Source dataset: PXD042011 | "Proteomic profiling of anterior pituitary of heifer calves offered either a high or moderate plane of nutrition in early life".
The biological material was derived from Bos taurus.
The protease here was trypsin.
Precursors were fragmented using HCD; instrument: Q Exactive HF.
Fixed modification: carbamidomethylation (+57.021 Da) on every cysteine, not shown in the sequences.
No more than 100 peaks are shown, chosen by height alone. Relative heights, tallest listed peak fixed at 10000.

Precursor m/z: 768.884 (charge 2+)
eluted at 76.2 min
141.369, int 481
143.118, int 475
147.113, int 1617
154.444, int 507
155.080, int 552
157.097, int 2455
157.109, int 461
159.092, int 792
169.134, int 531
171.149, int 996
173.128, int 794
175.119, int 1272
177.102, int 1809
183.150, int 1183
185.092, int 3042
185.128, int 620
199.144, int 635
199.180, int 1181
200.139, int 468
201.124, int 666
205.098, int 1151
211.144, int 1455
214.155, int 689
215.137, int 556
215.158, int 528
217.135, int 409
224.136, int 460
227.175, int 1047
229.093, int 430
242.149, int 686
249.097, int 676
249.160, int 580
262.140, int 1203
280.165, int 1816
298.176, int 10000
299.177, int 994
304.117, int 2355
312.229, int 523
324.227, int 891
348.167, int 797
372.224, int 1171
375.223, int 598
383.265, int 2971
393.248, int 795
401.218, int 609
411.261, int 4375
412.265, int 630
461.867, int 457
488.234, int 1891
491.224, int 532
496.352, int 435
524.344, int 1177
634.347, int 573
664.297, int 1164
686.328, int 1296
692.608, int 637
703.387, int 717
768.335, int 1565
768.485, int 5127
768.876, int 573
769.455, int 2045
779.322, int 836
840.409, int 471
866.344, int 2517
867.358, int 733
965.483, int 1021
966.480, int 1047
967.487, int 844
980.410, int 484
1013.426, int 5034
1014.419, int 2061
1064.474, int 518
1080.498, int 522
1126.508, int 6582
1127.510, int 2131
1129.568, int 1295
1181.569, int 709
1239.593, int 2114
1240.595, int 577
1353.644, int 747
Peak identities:
* 147.113 = y1 +K
* 262.140 = y2 +D
* 375.223 = y3 +L
* 664.297 = y5 +CE
* 779.322 = y6 +D
* 1013.426 = y8 +FS
* 1126.508 = y9 +I
* 1239.593 = y10 +I
* 185.092 = b2 +SP
* 298.176 = b3 +L
* 411.261 = b4 +I
* 524.344 = b5 +I
* 280.165 = b3-H2O
* 393.248 = b4-H2O
* 157.097 = a2
* 383.265 = a4
* 496.352 = a5
* 183.150 = internal PL-CO
* 199.180 = internal LI-CO
* 211.144 = internal PL
* 227.175 = internal LI
* 324.227 = internal PLI
* 299.177 = b3 isotope
* 412.265 = b4 isotope
* 1127.510 = y9 isotope
* 1240.595 = y10 isotope
Best hit: SPLIIFSDCELDK
Confidence: almost certain
Modifications: only the fixed ones
Molecular formula: C68H109N15O23S
Matched intensity: 52%
Backbone bonds with an ion: 9 of 12
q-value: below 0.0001
Protein match: formyltetrahydrofolate dehydrogenase (ALDH1L2, A0AAA9T8F7)
Species: Bos taurus
Neutral mass: 1535.753 Da
Order not shown by the fragments: S1-P2, F6-S7, C9-E10